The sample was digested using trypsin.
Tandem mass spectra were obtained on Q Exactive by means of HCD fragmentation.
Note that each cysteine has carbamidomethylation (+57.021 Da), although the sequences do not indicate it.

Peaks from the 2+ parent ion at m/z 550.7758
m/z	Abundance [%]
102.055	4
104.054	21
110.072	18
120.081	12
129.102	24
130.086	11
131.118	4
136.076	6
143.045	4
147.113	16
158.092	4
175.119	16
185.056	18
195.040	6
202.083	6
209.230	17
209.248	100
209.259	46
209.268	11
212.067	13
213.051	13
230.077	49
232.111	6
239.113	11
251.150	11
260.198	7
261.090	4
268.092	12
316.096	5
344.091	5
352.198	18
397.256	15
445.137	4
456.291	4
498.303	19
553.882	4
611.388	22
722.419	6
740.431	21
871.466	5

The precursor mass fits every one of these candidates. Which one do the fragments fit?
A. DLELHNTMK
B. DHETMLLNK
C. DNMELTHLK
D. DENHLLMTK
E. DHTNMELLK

C; DNMELTHLK. Count of matched b and y ions: 1 for A, 1 for B, 8 for C, 1 for D and 2 for E.

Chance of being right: 0.99
Ions assigned: 102.06 imm. E | 104.05 imm. M | 110.07 imm. H | 129.10 y1-H2O | 130.09 y1-NH3 | 147.11 y1 | 202.08 a2 | 212.07 b2-H2O | 213.05 b2-NH3 | 230.08 b2 | 239.11 internal TH | 251.15 internal HL | 260.20 y2 | 261.09 internal ME | 344.09 b3-NH3 | 352.20 internal LTH | 397.26 y3 | 498.30 y4 | 611.39 y5 | 722.42 y6-H2O | 740.43 y6 | 871.47 y7